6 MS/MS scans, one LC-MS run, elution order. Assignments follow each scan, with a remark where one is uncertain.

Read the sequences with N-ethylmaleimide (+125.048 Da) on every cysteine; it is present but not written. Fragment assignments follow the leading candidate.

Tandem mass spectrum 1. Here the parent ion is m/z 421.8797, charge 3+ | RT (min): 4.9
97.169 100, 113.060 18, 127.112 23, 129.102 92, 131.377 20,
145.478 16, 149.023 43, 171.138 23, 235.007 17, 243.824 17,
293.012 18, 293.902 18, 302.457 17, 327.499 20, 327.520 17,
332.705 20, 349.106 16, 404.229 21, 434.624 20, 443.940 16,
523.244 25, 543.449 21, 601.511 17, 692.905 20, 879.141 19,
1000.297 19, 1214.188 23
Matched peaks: nothing assigned
What it could be: not identified

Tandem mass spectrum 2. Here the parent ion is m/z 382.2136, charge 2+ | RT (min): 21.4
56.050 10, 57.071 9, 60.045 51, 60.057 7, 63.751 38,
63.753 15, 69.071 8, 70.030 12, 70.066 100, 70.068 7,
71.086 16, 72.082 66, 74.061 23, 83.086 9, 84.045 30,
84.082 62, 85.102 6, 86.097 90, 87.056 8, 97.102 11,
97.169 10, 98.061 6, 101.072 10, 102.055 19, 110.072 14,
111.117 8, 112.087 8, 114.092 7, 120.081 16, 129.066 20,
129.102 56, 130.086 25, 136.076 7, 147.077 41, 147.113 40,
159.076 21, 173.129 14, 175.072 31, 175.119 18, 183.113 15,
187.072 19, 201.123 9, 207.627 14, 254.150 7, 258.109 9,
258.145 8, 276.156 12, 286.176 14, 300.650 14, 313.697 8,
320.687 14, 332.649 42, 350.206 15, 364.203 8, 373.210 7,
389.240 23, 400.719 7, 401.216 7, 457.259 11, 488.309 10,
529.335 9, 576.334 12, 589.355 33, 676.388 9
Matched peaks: 147.113 y1 +K | 276.156 y2 +E | 389.240 y3 +I | 488.309 y4 +V | 589.355 y5 +T | 676.388 y6 +S | 175.072 b2 +SS | 129.102 y1-18 | 130.086 y1-17 | 258.145 y2-18 | 286.176 y5-18^2 | 258.109 b3-18 | 60.045 a1 | 147.077 a2 | 373.210 prec-18^2 | 72.082 immonium V | 74.061 immonium T | 84.045 immonium E-18 | 84.082 immonium K-17 | 86.097 immonium L/I | 102.055 immonium E
What it could be:
  SSTVIEK: 0.95
Modifications: none
Precursor error: +0.4 ppm

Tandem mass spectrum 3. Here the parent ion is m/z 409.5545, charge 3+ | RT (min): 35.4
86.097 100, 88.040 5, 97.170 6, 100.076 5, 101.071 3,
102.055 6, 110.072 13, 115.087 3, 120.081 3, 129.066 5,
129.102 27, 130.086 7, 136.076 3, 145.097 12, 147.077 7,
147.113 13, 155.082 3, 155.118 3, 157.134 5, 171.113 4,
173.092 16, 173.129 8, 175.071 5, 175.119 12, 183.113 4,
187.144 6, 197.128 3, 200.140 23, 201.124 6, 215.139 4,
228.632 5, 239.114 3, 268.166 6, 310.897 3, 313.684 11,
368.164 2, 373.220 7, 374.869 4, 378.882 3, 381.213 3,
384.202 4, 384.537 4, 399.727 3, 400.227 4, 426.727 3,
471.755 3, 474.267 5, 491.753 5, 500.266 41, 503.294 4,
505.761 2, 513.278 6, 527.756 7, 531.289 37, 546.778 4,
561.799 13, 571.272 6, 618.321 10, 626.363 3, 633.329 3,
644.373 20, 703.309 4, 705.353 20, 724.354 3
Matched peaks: nothing assigned
What it could be: not identified

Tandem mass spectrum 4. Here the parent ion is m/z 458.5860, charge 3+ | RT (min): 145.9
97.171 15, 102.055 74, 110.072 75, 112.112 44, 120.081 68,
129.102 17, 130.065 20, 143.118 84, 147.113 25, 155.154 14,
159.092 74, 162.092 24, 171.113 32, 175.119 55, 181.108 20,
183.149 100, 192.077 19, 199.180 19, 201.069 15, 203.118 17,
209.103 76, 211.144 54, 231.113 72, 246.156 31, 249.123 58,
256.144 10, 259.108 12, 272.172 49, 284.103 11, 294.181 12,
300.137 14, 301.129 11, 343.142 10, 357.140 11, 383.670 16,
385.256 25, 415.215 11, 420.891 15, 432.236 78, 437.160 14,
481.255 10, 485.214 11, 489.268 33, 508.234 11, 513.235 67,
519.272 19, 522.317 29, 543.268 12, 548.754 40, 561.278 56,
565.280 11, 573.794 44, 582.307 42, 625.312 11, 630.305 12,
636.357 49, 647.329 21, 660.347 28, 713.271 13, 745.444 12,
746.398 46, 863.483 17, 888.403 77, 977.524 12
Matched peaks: nothing assigned
What it could be: unassigned

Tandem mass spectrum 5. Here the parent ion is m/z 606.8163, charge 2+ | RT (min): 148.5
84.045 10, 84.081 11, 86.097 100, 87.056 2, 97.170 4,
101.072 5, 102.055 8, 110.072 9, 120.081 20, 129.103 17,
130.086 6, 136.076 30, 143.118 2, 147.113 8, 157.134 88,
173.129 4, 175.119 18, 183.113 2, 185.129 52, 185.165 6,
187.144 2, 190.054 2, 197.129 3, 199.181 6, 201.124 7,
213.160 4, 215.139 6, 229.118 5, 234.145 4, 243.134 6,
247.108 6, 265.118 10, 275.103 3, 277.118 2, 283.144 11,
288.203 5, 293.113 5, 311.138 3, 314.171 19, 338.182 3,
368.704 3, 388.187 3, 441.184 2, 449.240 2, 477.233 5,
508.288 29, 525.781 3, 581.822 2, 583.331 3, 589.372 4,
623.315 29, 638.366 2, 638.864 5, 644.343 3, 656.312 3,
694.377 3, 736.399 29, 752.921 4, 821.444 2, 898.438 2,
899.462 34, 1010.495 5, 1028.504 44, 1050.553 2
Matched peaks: nothing assigned
What it could be: not identified

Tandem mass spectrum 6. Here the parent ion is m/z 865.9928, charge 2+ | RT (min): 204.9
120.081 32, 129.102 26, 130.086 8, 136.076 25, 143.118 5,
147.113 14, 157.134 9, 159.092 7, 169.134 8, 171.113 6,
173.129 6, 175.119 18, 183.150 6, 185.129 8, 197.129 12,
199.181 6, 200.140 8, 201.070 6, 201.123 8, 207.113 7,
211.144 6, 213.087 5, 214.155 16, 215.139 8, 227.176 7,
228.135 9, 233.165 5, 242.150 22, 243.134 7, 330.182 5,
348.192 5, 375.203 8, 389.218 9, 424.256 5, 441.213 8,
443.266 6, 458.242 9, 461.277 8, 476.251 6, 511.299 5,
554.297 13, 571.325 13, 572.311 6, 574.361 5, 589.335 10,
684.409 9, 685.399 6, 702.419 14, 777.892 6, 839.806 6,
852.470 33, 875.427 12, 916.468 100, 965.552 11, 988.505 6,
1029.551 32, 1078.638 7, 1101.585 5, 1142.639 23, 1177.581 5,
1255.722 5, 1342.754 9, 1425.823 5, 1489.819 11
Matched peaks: nothing assigned
What it could be: no reliable match

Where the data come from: Species sampled: Drosophila melanogaster. The sample: strain: S2R+; material: cells; genotype: control knockdown (lacZ dsRNA). Proteins were proteolysed with trypsin. The measurements used Q Exactive Plus as the mass spectrometer and HCD for fragmentation.